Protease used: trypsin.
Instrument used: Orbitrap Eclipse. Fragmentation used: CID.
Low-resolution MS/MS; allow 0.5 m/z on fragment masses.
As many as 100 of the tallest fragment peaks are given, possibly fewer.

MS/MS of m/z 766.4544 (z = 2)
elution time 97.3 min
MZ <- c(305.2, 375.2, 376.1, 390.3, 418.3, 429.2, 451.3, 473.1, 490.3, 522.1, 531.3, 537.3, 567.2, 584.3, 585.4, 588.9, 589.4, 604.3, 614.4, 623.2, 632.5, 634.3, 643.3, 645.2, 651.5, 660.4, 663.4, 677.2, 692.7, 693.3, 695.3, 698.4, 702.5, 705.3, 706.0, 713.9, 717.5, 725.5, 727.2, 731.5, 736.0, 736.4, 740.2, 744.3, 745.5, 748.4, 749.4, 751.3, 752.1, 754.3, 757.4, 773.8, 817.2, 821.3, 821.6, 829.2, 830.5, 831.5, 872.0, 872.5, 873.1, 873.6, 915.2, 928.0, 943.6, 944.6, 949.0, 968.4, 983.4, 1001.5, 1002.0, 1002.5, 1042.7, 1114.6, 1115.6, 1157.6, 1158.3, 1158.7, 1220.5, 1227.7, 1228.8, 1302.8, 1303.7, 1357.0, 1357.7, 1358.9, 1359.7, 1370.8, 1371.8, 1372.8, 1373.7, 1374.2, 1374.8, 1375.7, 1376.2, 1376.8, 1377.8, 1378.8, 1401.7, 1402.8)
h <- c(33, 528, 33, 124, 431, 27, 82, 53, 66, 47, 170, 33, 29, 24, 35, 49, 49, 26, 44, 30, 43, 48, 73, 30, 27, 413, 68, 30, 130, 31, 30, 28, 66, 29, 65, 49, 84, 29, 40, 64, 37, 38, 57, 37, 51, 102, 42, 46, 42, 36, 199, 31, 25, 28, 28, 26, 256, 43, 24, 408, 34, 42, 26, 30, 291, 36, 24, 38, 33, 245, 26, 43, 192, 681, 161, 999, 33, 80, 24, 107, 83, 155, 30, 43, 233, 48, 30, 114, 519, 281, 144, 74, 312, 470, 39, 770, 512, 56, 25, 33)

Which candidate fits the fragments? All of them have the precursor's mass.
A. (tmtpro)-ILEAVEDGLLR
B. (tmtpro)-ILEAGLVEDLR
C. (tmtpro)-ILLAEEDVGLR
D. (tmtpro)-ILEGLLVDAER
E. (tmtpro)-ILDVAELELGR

Candidate D.

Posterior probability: 99%
Annotation: 1157.6 b8 | 1114.6 y10 | 375.2 y3 | 418.3 b1 | 660.4 b3 | 872.5 y8 | 943.6 b6 | 830.5 b5 | 1001.5 y9 | 1357.7 b10 | 757.4 precursor-H2O 2+ | 1042.7 b7 | 531.3 b2 | 1115.6 y10 isotope | 390.3 a1 | 717.5 b4 | 1228.8 b9 | 490.3 y4 | 1358.9 b10 isotope | 632.5 a3 | 831.5 b5 isotope | 944.6 b6 isotope | 376.1 y3 isotope